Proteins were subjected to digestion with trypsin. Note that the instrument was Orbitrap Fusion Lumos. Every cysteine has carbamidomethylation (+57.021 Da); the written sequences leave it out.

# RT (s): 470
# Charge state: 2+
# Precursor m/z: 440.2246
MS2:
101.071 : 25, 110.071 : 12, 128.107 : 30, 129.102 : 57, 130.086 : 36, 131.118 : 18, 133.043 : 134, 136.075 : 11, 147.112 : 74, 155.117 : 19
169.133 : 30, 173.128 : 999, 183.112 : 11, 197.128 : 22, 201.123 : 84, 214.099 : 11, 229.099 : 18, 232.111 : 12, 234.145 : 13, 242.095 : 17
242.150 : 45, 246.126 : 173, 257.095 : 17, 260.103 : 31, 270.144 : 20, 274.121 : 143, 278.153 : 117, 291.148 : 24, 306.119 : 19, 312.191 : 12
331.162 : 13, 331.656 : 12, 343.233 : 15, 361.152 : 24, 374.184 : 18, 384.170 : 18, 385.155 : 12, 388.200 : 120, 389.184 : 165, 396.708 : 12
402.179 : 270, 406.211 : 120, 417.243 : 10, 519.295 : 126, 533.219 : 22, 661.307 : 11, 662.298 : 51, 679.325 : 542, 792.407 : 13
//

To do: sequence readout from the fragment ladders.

The precursor m/z of 440.2246 at charge 2+ translates to a neutral mass of 878.435 Da.

From the C-terminus, the y series, with water plus one proton (19.018) as its origin:
y1 147.112: +128.094 = K
y2 278.153: +131.041 = M
y3 406.211: +128.058 = Q
y4 519.295: +113.084 = L/I
y5 679.325: +160.030 = C(+57.02)
y6 792.407: +113.082 = L/I
Spacing between the final y ion and MH+: 87.03 = S

Starting from a proton (1.007), the b series reads from the N-terminus:
b2 201.123: +200.116 = a gap that could be L/I + S, or T + V
b3 361.152: +160.029 = C(+57.02)

SLCIQMK is the matched peptide, and its calculated mass is 878.435 Da. Telling L from I takes more than these masses.

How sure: almost certain
Interpreted peaks:
101.071,immonium Q
129.102,y1-H2O
130.086,y1-NH3
133.043,immonium C(cam)
147.112,y1
173.128,a2
183.112,b2-H2O
201.123,b2
232.111,QM-CO internal
242.150,IQ internal
246.126,LC-CO internal
260.103,QM internal
274.121,LC internal
278.153,y2
331.656,y5-NH3++
361.152,b3
388.200,y3-H2O
389.184,y3-NH3
396.708,y6++
402.179,CIQ internal
406.211,y3
519.295,y4
533.219,CIQM internal
662.298,y5-NH3
679.325,y5
792.407,y6